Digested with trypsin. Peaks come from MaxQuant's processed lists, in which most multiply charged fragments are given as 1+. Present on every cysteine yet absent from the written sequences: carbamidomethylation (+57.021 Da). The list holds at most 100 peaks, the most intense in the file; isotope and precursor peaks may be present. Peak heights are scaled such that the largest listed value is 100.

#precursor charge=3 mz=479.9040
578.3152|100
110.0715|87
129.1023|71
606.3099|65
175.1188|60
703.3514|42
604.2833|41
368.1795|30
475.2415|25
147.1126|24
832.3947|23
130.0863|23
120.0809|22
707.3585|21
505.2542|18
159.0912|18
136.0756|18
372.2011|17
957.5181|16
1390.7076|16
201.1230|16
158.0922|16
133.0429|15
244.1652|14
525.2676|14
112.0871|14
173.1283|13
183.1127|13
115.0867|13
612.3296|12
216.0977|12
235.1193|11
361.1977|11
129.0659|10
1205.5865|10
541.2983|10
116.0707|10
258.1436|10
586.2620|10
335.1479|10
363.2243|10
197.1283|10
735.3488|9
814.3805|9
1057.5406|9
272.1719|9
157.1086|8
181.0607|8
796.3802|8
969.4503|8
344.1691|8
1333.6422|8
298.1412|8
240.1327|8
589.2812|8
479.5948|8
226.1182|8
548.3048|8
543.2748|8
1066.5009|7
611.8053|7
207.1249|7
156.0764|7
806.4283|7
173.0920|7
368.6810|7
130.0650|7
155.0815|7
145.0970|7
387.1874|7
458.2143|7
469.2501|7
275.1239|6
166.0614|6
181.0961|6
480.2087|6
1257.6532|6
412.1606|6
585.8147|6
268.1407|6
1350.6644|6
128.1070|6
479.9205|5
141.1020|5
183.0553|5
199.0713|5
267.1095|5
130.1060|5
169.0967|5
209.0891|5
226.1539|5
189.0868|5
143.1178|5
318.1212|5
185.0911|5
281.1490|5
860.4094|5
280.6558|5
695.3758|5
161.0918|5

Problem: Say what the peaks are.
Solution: a5 (578.3152); Imm-H (110.0715); b5 (606.3099); y1 (175.1188); y5 (703.3514); y4 (604.2833); b6²⁺ (368.1795); y3 (475.2415); y6 (832.3947); a6 (707.3585); Imm-W (159.0912); b3 (372.2011); y1-NH3 (158.0922); Imm-R-NH3 (112.0871); b2 (216.0977); int(PH) (235.1193); y2 (361.1977); y9-NH3 (1205.5865); b6 (735.3488); y6-H2O (814.3805); y1-H2O (157.1086); y7 (969.4503); y2-NH3 (344.1691); y10-NH3 (1333.6422); b5-NH3 (589.2812); y8 (1066.5009); y9²⁺ (611.8053); int(PH-CO) (207.1249); b6²⁺ M+1 (368.6810); y3-NH3 (458.2143); b4 (469.2501); y10 (1350.6644); b2-NH3 (199.0713); int(HE) (267.1095)

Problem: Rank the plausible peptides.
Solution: SQRPHEVENWR (99%)

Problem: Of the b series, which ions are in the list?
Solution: b2, b3, b4, b5 and b6.

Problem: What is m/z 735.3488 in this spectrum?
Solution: That's b6 at m/z 735.3488, in other words the first 6 residues (SQRPHE), charge 1+.

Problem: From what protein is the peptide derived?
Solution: E3 ubiquitin-protein ligase (LOC118274849, A0A9R0DSY4, Spodoptera frugiperda), residues 505 to 515 (other genes whose proteins hold it: 1).